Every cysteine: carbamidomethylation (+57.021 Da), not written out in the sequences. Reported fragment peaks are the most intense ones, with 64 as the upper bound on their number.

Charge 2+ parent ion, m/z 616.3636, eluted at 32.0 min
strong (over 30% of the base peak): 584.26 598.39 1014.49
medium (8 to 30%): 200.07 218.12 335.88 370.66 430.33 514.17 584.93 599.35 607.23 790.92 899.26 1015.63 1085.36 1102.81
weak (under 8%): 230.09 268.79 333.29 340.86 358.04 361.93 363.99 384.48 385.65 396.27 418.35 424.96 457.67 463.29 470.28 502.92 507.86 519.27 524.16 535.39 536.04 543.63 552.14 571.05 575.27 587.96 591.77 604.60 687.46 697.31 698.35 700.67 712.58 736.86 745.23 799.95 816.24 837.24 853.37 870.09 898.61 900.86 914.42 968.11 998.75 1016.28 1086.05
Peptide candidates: {"FGLNIVRVDAK": 0.99}
PTMs: none
Elemental formula: C56H94N16O15
Theoretical neutral mass: 1230.7085 Da
Error: +3.4 ppm
Bonds covered: 6 of 10
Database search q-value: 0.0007
From protein: GMP synthase [glutamine-hydrolyzing] (guaA, A0A2T5IMV0)
Residues whose order the peaks leave open: F1-G2, N4-I5, V6-V8
Peak annotations: 200.07 -> y2-H2O, 218.12 -> y2, 333.29 -> y3, 514.17 -> y9++, 607.23 -> precursor-H2O++, 687.46 -> y6, 899.26 -> b8, 914.42 -> y8, 1014.49 -> b9, 1015.63 -> b9 M+1, 1085.36 -> b10

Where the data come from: Species: Trichococcus patagoniensis. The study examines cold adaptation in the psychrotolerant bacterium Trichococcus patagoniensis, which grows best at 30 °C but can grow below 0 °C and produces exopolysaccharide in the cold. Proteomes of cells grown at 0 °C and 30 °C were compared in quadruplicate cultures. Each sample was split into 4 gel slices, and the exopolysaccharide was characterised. Conditions of this sample: strain: DSM 18806T; material: cells; treatment: growth at 30 °C; extract: French press lysate, in-gel tryptic digest; fraction: gel slice b. Proteolysis was carried out with trypsin. Measured on LTQ Orbitrap (CID). The fragment scans are low resolution (about ±0.5 m/z).